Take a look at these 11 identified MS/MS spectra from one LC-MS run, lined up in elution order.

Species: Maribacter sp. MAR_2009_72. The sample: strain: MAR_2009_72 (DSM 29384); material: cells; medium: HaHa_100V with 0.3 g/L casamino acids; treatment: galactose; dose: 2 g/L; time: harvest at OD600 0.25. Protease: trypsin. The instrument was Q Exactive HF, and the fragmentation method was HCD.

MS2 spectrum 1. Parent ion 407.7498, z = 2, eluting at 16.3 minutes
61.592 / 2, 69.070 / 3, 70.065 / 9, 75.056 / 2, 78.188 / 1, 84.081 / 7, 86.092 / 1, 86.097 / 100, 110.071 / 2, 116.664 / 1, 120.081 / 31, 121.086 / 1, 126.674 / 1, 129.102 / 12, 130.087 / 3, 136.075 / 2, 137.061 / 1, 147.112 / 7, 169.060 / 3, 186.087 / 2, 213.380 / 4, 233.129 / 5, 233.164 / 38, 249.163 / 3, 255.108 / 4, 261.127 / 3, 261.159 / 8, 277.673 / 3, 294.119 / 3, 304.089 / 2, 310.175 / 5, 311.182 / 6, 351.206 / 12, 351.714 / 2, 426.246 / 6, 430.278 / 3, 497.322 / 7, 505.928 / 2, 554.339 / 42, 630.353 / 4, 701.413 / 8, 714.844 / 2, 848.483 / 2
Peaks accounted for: imm(P) 70.065 | imm(K-17) 84.081 | imm(L/I) 86.097 | imm(F) 120.081 | imm(F) 13C 121.086 | y(1)-18 129.102 | y(1)-17 130.087 | y(1) 147.112 | a(2) 233.164 | y(4)^2+ 249.163 | b(2) 261.159 | y(5)^2+ 277.673 | int GPR 311.182 | y(6)^2+ 351.206 | y(4) 497.322 | y(5) 554.339 | y(6) 701.413
First choice: IFGPRPK
Conf.: very likely
Other contenders: none close
Chemical formula: C39H63N11O8
Calculated mass: 813.4861 Da
Error: -1.3 ppm
Residues the ladder does not order: P4-P6

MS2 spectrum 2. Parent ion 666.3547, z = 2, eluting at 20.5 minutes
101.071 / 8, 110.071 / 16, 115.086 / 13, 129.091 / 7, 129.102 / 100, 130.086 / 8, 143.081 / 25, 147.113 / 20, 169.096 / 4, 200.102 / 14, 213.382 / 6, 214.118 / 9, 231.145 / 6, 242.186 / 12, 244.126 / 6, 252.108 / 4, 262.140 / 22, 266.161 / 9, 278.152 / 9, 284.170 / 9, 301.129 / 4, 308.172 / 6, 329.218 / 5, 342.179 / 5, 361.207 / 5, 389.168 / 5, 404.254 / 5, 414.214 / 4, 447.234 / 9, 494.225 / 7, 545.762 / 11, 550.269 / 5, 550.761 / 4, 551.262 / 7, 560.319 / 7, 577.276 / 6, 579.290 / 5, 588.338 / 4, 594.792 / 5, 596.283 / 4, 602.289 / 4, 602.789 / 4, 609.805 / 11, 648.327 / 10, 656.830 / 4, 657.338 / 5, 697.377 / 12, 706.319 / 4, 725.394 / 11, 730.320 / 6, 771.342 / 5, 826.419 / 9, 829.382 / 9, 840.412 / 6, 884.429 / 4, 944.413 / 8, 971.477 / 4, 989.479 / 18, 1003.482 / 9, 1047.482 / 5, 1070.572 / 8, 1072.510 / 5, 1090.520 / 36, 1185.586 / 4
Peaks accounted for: imm(H) 110.071 | y(1)-18 129.102 | y(1)-17 130.086 | y(1) 147.113 | b(2) 242.186 | y(2)-18 244.126 | y(2) 262.140 | b(3) 329.218 | y(3) 361.207 | int KSYD 494.225 | y(9)^2+ 545.762 | y(5) 588.338 | y(10)^2+ 609.805 | precursor-18^2+ 657.338 | y(6) 725.394 | y(7) 840.412 | y(8) 1003.482 | b(9) 1070.572 | y(9)-18 1072.510 | y(9) 1090.520 | b(10) 1185.586
First choice: LKSYDHNLVDK
Conf.: near certain
Other contenders: none close
Chemical formula: C59H94N16O19
Calculated mass: 1330.6881 Da
Error: +5.1 ppm
Residues the ladder does not order: N7-L8

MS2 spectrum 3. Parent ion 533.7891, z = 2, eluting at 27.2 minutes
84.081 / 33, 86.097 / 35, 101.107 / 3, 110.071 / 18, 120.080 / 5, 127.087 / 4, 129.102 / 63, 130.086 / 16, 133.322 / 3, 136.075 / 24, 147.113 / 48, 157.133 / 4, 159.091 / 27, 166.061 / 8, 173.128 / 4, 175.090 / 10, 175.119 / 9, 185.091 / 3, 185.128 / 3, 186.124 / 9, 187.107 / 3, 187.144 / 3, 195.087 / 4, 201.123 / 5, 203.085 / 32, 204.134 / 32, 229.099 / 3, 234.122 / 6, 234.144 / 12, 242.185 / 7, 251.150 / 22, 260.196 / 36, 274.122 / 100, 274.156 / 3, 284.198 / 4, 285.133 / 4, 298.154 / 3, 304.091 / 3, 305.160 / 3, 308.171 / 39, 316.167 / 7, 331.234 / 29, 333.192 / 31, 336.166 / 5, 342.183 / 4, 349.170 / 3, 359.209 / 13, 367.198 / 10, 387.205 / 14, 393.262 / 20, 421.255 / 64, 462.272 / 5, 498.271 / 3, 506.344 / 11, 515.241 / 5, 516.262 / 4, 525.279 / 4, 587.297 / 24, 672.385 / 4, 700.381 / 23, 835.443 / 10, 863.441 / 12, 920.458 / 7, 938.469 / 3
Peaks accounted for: imm(K-17) 84.081 | imm(L/I) 86.097 | imm(K) 101.107 | y(1)-18 129.102 | y(1)-17 130.086 | imm(Y) 136.075 | y(1) 147.113 | y(2)-18 186.124 | y(2)-17 187.107 | y(2) 204.134 | b(6)-17^2+ 342.183 | y(3) 367.198 | y(4)-18 462.272 | precursor-17^2+ 525.279 | b(5) 587.297 | a(6) 672.385 | b(6) 700.381 | a(7) 835.443 | b(7) 863.441 | b(8) 920.458
First choice: RVMAELYGK
Conf.: near certain
Other contenders: none close
Chemical formula: C47H79N13O13S
Calculated mass: 1065.5641 Da
Error: -0.4 ppm
Residues the ladder does not order: R1-E5

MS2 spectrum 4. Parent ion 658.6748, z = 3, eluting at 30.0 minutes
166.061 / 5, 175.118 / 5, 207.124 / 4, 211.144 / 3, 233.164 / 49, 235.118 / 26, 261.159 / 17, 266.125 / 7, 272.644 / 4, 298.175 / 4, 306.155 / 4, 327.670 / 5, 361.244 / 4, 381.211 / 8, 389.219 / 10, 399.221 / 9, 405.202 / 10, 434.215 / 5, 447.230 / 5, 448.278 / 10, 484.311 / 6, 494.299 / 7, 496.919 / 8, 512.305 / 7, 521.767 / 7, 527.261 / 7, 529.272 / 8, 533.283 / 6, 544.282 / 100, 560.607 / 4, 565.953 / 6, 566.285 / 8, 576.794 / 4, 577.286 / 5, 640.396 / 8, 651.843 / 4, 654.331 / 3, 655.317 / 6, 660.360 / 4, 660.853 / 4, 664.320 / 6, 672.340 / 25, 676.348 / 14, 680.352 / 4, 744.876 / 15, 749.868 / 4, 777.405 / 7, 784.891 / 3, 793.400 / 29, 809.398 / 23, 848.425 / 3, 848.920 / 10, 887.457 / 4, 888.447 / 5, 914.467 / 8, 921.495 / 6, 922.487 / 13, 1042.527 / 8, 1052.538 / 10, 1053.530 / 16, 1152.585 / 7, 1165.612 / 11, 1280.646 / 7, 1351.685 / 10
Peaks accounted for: y(1) 175.118 | int PH-28 207.124 | a(2) 233.164 | int PH 235.118 | b(2) 261.159 | int HQ 266.125 | y(6)^2+ 272.644 | int PHA 306.155 | y(7)-18^2+ 327.670 | b(3) 389.219 | y(8)^2+ 405.202 | int QPHA 434.215 | y(5) 447.230 | y(10)^2+ 527.261 | y(15)^3+ 529.272 | int PHAQV 533.283 | y(6) 544.282 | y(11)^2+ 576.794 | b(11)^2+ 651.843 | y(7)-18 654.331 | y(7)-17 655.317 | int PHAQVM 664.320 | y(7) 672.340 | y(13)^2+ 676.348 | y(14)^2+ 744.876 | y(15)-17^2+ 784.891 | y(15)^2+ 793.400 | y(8) 809.398 | y(16)-18^2+ 848.425 | y(16)-17^2+ 848.920 | b(8) 921.495 | y(9) 922.487 | b(9) 1052.538 | y(10) 1053.530 | y(11) 1152.585 | b(10) 1165.612 | y(12) 1280.646 | y(13) 1351.685
First choice: FIQPHAQVMIHQPSGGAR
Conf.: near certain
Other contenders: none close
Chemical formula: C87H136N28O23S
Calculated mass: 1973.0054 Da
Error: -1.4 ppm
Residues the ladder does not order: F1-I2, S14-A17

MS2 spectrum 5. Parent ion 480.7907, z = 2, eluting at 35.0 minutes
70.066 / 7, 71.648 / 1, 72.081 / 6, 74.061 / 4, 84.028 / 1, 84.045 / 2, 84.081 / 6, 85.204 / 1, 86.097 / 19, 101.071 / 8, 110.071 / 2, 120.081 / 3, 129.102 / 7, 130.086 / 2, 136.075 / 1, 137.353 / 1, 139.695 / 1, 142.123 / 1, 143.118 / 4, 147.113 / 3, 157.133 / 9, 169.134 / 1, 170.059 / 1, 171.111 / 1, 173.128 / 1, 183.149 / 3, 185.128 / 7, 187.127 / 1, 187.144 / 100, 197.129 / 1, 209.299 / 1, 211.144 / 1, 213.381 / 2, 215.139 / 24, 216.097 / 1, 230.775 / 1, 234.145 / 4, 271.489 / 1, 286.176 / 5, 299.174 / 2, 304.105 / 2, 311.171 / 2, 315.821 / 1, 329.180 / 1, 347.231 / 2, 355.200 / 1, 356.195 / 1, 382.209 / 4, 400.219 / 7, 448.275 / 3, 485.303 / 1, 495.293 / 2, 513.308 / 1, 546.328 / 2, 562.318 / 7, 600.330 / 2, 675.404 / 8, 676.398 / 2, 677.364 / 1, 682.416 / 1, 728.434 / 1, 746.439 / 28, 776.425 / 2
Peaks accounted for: a(1) 74.061 | imm(K-17) 84.081 | imm(L/I) 86.097 | y(1)-18 129.102 | y(1)-17 130.086 | y(1) 147.113 | int LA-28 157.133 | int LA 185.128 | a(2) 187.144 | b(2)-18 197.129 | b(2) 215.139 | int NT 216.097 | y(2) 234.145 | b(3) 286.176 | int INT-18 311.171 | int INT 329.180 | y(3) 347.231 | int AINT 400.219 | y(4) 448.275 | b(5)-18 495.293 | b(5) 513.308 | y(5) 562.318 | y(6) 675.404 | y(7)-18 728.434 | y(7) 746.439
First choice: TLAINTLSK
Conf.: near certain
Other contenders: none close
Chemical formula: C42H77N11O14
Calculated mass: 959.5651 Da
Error: +1.8 ppm
Residues the ladder does not order: T1-L2

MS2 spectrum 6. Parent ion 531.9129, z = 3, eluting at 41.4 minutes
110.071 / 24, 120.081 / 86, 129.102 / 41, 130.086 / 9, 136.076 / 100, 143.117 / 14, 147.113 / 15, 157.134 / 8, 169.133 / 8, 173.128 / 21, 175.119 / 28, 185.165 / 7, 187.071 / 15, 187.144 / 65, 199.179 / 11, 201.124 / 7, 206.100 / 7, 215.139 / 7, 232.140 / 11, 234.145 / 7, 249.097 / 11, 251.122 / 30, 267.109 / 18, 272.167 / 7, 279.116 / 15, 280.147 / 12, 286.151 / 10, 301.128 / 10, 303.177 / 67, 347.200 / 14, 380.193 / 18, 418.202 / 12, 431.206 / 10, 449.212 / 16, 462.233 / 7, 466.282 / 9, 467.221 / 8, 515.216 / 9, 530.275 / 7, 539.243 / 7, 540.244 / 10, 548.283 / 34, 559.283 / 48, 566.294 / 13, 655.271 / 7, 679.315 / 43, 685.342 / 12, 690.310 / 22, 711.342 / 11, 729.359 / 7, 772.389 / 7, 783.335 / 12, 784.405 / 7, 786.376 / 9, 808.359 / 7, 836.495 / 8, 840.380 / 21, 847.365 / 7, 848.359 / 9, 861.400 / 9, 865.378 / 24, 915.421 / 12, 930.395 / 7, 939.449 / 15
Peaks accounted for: imm(H) 110.071 | imm(F) 120.081 | imm(Y) 136.076 | int IS-28 173.128 | y(1) 175.119 | int GE 187.071 | int IS 201.124 | b(2)-18 249.097 | b(2) 267.109 | y(2)-17 286.151 | y(2) 303.177 | b(3) 380.193 | y(3) 418.202 | b(4)-18 449.212 | b(4) 467.221 | y(4)-17 515.216 | b(5)-18 548.283 | b(5) 566.294 | y(5) 679.315 | b(6)-18 711.342 | b(6) 729.359 | b(7) 786.376 | y(6) 808.359 | y(7)-18 847.365 | y(7)-17 848.359 | y(7) 865.378 | b(8) 915.421
First choice: EHISVYGEFNDQR
Conf.: near certain
Other contenders: none close
Chemical formula: C69H100N20O24
Calculated mass: 1592.7219 Da
Error: -3.2 ppm
Residues the ladder does not order: E1-H2, F9-N10

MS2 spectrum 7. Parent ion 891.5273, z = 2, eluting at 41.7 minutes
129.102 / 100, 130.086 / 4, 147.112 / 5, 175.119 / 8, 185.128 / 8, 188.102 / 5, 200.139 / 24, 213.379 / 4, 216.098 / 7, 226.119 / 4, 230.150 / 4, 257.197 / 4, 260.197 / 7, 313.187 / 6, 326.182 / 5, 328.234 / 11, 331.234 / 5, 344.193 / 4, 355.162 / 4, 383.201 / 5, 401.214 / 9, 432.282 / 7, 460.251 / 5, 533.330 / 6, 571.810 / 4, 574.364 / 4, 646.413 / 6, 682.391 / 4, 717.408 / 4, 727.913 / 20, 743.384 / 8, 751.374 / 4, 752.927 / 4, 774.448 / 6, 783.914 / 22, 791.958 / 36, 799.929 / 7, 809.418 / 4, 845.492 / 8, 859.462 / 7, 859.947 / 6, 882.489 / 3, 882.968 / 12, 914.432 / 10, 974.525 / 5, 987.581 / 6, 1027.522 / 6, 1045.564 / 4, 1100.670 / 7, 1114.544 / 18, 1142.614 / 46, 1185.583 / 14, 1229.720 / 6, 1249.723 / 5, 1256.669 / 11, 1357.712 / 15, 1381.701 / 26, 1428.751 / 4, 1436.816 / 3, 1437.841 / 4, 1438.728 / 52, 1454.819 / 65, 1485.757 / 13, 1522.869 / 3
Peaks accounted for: y(1)-18 129.102 | y(1)-17 130.086 | y(1) 147.112 | b(2) 200.139 | y(2) 260.197 | b(3) 328.234 | y(3) 331.234 | int PQE 355.162 | y(4) 432.282 | y(5) 533.330 | y(6) 646.413 | b(6) 682.391 | b(13)-18^2+ 717.408 | y(13)^2+ 727.913 | b(14)-18^2+ 752.927 | y(14)^2+ 791.958 | y(9) 987.581 | y(10) 1100.670 | y(11) 1229.720 | b(11) 1249.723 | y(13)-18 1436.816 | y(13) 1454.819 | b(14) 1522.869
First choice: AKKPQELQNVLTTALK
Conf.: near certain
Other contenders: none close
Chemical formula: C79H140N22O24
Calculated mass: 1781.0411 Da
Error: -0.6 ppm
Residues the ladder does not order: A1-K2, P4-Q5, Q8-V10
Looks chimeric with: NTKGPVASIYYQGLDR (2+), giving y(1) 175.119 | b(2) 216.098 | b(3) 344.193 | b(4) 401.214 | y(4) 460.251 | y(6) 751.374 | y(7) 914.432 | y(8) 1027.522 | y(10) 1185.583 | y(12) 1381.701 | y(13) 1438.728

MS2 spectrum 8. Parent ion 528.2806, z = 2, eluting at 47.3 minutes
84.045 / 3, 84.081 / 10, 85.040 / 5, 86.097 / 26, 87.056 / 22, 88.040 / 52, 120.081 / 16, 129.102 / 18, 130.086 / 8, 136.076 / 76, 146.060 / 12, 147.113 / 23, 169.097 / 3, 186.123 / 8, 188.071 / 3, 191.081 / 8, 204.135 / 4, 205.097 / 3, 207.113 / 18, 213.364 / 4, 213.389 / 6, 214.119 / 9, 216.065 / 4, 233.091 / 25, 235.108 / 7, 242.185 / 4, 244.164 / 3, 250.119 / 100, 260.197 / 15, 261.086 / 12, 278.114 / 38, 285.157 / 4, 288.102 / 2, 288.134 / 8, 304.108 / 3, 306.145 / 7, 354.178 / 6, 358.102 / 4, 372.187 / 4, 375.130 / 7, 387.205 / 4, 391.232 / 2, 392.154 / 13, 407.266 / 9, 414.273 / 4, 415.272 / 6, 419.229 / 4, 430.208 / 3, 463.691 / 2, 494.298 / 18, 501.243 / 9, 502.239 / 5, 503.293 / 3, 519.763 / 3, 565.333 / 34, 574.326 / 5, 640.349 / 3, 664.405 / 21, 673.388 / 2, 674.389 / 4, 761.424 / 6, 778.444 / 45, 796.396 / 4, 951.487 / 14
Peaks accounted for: imm(K-17) 84.081 | imm(L/I) 86.097 | a(1) 87.056 | imm(F) 120.081 | y(1)-18 129.102 | y(1)-17 130.086 | imm(Y) 136.076 | y(1) 147.113 | int NV-28 186.123 | int SF-28 207.113 | int NV 214.119 | int SF 235.108 | y(2)-18 242.185 | a(2) 250.119 | y(2) 260.197 | b(2)-17 261.086 | b(2) 278.114 | int NVA 285.157 | int ASF-18 288.134 | int ASF 306.145 | int NVAS 372.187 | b(3)-17 375.130 | b(3) 392.154 | y(3) 407.266 | int ASFI 419.229 | y(4) 494.298 | precursor-17^2+ 519.763 | y(5) 565.333 | y(6) 664.405 | y(7)-17 761.424 | y(7) 778.444
First choice: NYNVASFIK
Conf.: near certain
Other contenders: none close
Chemical formula: C49H74N12O14
Calculated mass: 1054.5447 Da
Error: +1.8 ppm
Residues the ladder does not order: N1-Y2

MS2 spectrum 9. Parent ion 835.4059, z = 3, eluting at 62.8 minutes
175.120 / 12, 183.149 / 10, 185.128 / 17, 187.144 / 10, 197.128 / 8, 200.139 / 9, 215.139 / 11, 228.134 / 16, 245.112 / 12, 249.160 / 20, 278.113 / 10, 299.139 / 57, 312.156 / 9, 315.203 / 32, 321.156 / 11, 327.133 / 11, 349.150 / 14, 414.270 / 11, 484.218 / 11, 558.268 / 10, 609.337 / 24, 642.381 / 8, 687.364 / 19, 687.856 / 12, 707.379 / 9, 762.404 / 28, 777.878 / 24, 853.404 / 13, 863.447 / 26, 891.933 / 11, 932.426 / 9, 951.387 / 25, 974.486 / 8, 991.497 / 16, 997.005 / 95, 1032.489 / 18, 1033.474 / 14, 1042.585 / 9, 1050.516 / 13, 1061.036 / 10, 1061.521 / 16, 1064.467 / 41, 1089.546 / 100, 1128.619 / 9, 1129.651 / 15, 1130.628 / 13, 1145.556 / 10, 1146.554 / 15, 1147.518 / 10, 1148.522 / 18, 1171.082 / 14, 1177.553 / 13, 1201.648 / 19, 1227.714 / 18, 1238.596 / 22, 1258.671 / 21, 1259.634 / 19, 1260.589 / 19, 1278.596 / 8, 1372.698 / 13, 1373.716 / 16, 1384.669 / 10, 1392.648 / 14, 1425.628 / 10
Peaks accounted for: y(1) 175.120 | int YGG 278.113 | a(2) 299.139 | b(2) 327.133 | int YGGA 349.150 | y(5) 609.337 | y(13)^2+ 777.878 | y(7) 853.404 | y(15)^2+ 891.933 | y(17)^2+ 997.005 | y(19)^2+ 1061.036 | y(20)^2+ 1089.546 | y(21)^2+ 1171.082
First choice: YYGGAPLIDRPYGLDEDYSIAR
Conf.: very likely
Other contenders: none close
Chemical formula: C114H166N28O36
Calculated mass: 2503.2020 Da
Error: -2.4 ppm
Residues the ladder does not order: G4-A5, P6-L7, I8-D9, R10-D15, E16-D17, Y18-A21
Looks chimeric with: ALLNGPIQTPEFLEK (2+), giving b(2) 185.128 | y(6) 762.404 | y(7) 863.447 | y(10) 1201.648 | y(11) 1258.671

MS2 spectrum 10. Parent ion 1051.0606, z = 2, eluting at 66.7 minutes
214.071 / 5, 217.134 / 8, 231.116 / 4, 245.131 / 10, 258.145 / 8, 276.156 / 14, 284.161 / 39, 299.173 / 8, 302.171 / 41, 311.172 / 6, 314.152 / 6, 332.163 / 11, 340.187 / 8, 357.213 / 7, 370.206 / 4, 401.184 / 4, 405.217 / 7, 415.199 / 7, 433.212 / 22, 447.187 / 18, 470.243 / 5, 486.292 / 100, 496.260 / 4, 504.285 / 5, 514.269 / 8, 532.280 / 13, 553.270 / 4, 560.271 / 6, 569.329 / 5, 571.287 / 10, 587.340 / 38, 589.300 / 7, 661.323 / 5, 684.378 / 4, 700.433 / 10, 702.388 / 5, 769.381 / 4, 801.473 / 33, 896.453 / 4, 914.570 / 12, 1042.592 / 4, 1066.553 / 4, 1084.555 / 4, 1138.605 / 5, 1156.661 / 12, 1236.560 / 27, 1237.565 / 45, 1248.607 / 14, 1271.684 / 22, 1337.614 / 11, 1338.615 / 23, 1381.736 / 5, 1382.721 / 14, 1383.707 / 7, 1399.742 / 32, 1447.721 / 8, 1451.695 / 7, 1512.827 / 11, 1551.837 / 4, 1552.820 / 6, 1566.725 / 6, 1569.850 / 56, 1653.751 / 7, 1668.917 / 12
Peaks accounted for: int MV 231.116 | int LM 245.131 | y(2)-18 258.145 | y(2) 276.156 | b(3)-18 284.161 | int GIQ 299.173 | b(3) 302.171 | int SLM-18 314.152 | int SLM 332.163 | int PIE 340.187 | a(4) 405.217 | b(4)-18 415.199 | b(4) 433.212 | y(4) 486.292 | a(5) 504.285 | b(5)-18 514.269 | b(5) 532.280 | y(5)-18 569.329 | b(6)-18 571.287 | y(5) 587.340 | b(6) 589.300 | b(7)-18 684.378 | b(7) 702.388 | y(7) 801.473 | y(10) 1156.661 | y(11) 1271.684 | y(12)-18 1381.736 | y(12)-17 1382.721 | b(13)-18 1383.707 | y(12) 1399.742 | y(13) 1512.827 | y(14)-18 1551.837 | y(14)-17 1552.820 | y(14) 1569.850 | y(15) 1668.917
First choice: TSLMVGIQDNQITLTPIEK
Conf.: near certain
Other contenders: none close
Chemical formula: C91H157N23O31S
Calculated mass: 2100.1137 Da
Error: -3.3 ppm
Residues the ladder does not order: T1-L3, N10-I12, T13-L14, P16-I17, E18-K19

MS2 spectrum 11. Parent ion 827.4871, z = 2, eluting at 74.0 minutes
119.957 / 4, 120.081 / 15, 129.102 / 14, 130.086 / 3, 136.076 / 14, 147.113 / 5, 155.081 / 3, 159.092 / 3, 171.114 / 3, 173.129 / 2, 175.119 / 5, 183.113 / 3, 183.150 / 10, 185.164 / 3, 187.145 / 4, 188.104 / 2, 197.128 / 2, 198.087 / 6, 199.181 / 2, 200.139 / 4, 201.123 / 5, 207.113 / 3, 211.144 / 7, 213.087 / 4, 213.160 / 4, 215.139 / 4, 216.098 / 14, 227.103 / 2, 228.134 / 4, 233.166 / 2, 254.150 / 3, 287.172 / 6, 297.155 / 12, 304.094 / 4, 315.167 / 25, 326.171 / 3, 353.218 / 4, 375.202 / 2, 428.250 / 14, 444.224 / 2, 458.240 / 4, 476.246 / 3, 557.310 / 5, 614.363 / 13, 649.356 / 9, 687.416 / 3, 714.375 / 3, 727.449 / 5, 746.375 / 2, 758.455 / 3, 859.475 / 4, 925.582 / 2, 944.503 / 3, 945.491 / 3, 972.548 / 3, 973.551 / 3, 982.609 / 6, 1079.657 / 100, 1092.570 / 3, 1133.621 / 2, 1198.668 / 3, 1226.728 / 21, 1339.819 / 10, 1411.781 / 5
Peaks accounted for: imm(F) 120.081 | int PG 155.081 | int TV-28 173.129 | y(1) 175.119 | int TV-18 183.113 | int IP-28 183.150 | int VL-28 185.164 | int IT-28 187.145 | a(2) 188.104 | int IT-18 197.128 | b(2)-18 198.087 | int TV 201.123 | int IP 211.144 | int VL 213.160 | int IT 215.139 | b(2) 216.098 | int PGV 254.150 | a(3) 287.172 | b(3)-18 297.155 | b(3) 315.167 | int PGVV 353.218 | b(4) 428.250 | b(5)-18 557.310 | y(6) 614.363 | y(7) 727.449 | y(9) 925.582 | y(10) 982.609 | y(11) 1079.657 | y(12) 1226.728 | y(13) 1339.819
First choice: NTVLFPGVVIPITAGR
Conf.: near certain
Other contenders: none close
Chemical formula: C77H128N20O20
Calculated mass: 1652.9614 Da
Error: -1.0 ppm
Residues the ladder does not order: N1-T2, P11-G15